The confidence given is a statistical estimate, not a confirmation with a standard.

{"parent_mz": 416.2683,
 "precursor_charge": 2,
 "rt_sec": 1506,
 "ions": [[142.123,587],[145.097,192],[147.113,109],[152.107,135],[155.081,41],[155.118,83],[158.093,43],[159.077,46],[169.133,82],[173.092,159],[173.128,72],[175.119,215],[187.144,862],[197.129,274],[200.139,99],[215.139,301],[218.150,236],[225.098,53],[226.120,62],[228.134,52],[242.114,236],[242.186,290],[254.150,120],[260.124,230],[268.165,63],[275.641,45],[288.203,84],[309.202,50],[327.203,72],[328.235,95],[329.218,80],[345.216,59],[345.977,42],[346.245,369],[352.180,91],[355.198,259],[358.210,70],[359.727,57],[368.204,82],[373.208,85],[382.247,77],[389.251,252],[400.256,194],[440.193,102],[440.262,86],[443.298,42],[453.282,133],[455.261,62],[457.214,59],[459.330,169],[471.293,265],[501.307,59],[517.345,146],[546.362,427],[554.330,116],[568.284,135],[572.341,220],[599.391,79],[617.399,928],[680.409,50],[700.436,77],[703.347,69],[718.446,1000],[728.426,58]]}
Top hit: ITASLKAK, 99%
Molecular formula: C37H70N10O11
Mass error: -0.6 ppm
Share of listed intensity explained: 64%
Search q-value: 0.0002
Protein match: GM2 activator protein (GM2A, Q3S4D6)
Protein positions: 186-193
Neutral mass: 830.522 Da
What each peak is:
145.10	int(TA-28)
147.11	y1
155.08	int(TA-18)
159.08	int(AS)
173.09	int(TA)
187.14	a2
197.13	b2-18
200.14	y2-18
215.14	b2
218.15	y2
242.11	int(TAS-18)
242.19	int(LK)
260.12	int(TAS)
268.17	b3-18
309.20	y6^2
328.24	y3-18
329.22	y3-17
345.22	a4
346.25	y3
355.20	b4-18
359.73	y7^2
373.21	b4
400.26	int(ASLK)
459.33	y4
546.36	y5
599.39	y6-18
617.40	y6
700.44	y7-18
718.45	y7

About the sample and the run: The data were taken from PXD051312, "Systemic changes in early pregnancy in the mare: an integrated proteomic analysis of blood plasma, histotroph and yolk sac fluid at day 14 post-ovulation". Sample: Equus caballus. The peptides result from digestion with trypsin. The fragments were produced by HCD.